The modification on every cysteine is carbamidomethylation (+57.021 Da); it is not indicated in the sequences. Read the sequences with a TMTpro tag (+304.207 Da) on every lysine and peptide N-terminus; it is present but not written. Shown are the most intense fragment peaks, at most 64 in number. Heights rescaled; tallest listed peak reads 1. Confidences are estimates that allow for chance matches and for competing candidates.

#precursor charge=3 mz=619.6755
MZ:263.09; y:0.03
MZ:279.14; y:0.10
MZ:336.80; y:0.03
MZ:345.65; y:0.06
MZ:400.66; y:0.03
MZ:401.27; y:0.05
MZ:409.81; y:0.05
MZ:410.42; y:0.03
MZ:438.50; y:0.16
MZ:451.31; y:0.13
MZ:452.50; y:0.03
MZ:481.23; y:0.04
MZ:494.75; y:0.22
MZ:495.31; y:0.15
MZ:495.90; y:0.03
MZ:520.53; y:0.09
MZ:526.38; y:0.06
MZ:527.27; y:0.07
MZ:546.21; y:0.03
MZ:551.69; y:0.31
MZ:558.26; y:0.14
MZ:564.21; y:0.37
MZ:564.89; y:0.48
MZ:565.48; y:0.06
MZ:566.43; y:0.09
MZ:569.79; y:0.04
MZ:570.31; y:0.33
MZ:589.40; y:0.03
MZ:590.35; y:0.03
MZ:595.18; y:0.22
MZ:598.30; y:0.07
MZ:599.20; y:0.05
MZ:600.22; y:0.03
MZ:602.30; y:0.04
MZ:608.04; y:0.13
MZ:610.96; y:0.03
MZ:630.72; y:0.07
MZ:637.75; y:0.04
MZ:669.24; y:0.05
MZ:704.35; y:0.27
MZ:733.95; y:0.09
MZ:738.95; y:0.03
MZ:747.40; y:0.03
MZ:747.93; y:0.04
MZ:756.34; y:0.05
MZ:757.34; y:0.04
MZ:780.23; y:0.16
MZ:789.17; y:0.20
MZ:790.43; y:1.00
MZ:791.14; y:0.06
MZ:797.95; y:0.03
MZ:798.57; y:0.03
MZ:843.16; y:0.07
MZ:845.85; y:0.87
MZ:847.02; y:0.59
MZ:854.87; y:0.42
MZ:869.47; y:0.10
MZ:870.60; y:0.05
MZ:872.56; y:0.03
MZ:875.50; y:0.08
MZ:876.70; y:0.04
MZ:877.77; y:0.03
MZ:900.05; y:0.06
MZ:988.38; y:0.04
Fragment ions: 845.85: b14-H2O^2+, 854.87: b14^2+, 551.69: b8^2+, 704.35: b11^2+, 595.18: b9^2+, 494.75: b7^2+, 789.17: b13-H2O^2+, 438.50: b6^2+, 451.31: y4, 869.47: y8, 875.50: b6, 598.30: y5, 756.34: y7, 870.60: y8 M+1, 669.24: y6, 589.40: b3, 263.09: y2, 452.50: y4 M+1
Call: LGNTQGIISAFSTIM [90%]
Precursor mass error: +0.5 ppm | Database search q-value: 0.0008 | Measured neutral mass: 1856.005 Da | Order taken from the database: L1-N3, T4-G6, S12-T13

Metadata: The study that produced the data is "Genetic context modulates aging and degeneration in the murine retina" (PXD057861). Sample: Mus musculus. Sample conditions: material: retina; mixed conditions: nine mouse strains at 4, 12 and 18 months, both sexes, plus pooled carrier channel. Digestion: trypsin. The measurements used Orbitrap Eclipse as the mass spectrometer and CID for fragmentation. MS2 resolution: low (0.5 m/z tolerance).